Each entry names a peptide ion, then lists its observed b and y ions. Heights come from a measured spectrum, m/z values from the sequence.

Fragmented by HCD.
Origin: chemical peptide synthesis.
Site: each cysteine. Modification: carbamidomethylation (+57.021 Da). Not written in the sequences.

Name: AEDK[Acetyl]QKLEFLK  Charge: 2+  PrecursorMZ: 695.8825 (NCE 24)
147.113 350 y1
201.087 100 b2
260.197 220 y2
316.114 30 b3
407.265 300 y3
486.219 90 b4
492.753 40 b8^2+
536.308 150 y4
538.329 390 y8^2+
566.288 160 b9^2+
595.843 999 y9^2+
614.278 100 b5
622.830 130 b10^2+
649.392 130 y5
660.364 150 y10^2+
742.373 40 b6
777.487 230 y6
855.457 140 b7
905.545 180 y7
984.500 350 b8
1131.568 310 b9
1190.678 180 y9
1244.652 390 b10

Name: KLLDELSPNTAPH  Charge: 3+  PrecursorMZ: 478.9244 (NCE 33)
156.077 569 y1
242.186 40 b2
253.130 999 y2
318.659 799 y6^2+
324.167 100 y3
355.270 60 b3
362.175 60 y7^2+
400.232 60 b7^2+
425.214 160 y4
470.297 80 b4
539.257 200 y5
599.340 290 b5
636.310 240 y6
712.424 170 b6
723.342 30 y7
799.456 90 b7

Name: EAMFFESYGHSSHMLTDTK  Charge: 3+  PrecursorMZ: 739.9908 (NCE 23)
147.113 20 y1
201.087 330 b2
248.160 569 y2
332.127 200 b3
479.196 40 b4
607.285 60 y11^2+
626.264 20 b5
688.817 100 y12^2+
708.360 30 y6
732.333 410 y13^2+
796.854 460 y14^2+
870.388 999 y15^2+
943.923 719 y16^2+
985.906 260 b17^2+
1009.443 460 y17^2+
1044.961 70 y18^2+

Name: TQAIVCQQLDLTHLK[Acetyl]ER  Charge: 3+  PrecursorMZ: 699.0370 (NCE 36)
175.119 320 y1
230.114 999 b2
301.151 779 b3
413.233 70 y6^2+
414.235 90 b4
474.267 350 y3
527.288 90 y8^2+
587.351 290 y4
724.410 559 y5
791.904 130 y12^2+
825.458 559 y6
841.438 290 y13^2+
938.542 470 y7
1053.569 869 y8
1166.653 539 y9
1294.711 460 y10
1422.770 120 y11

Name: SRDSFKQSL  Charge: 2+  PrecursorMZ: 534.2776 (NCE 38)
132.102 230 y1
219.134 250 y2
244.140 80 b2
347.193 30 y3
359.167 150 b3
361.185 40 b6^2+
425.214 420 b7^2+
446.199 240 b4
468.730 160 b8^2+
475.287 20 y4
593.268 709 b5
721.363 999 b6
849.421 100 b7
936.453 10 b8

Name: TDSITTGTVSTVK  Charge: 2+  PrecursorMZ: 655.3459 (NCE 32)
147.113 60 y1
217.082 410 b2
246.181 50 y2
304.114 450 b3
347.229 80 y3
417.198 40 b4
434.261 170 y4
447.251 10 y9^2+
518.246 30 b5
533.329 90 y5
634.377 60 y6
691.398 340 y7
792.446 380 y8
893.494 999 y9
1006.578 110 y10
1093.610 200 y11
1208.637 20 y12

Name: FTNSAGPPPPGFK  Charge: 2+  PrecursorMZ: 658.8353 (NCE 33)
147.113 80 y1
249.123 240 b2
294.181 40 y2
321.684 10 y6^2+
351.203 50 y3
363.166 70 b3
370.211 140 y7^2+
398.721 10 y8^2+
448.255 230 y4
450.198 70 b4
521.235 30 b5
545.308 589 y5
578.257 20 b6
642.361 619 y6
675.310 10 b7
739.414 849 y7
796.435 999 y8
867.472 340 y9
954.504 240 y10
1068.547 200 y11
1169.595 30 y12

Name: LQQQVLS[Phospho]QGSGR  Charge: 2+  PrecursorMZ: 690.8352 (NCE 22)
175.119 110 y1
232.140 130 y2
242.150 999 b2
319.172 110 y3
370.208 400 b3
376.194 320 y4
498.267 310 b4
504.252 250 y5
570.264 639 y10^2+
597.336 629 b5
634.293 230 y11^2+
671.251 749 y6
710.420 320 b6
784.335 669 y7
883.403 460 y8
1011.462 140 y9
1139.521 240 y10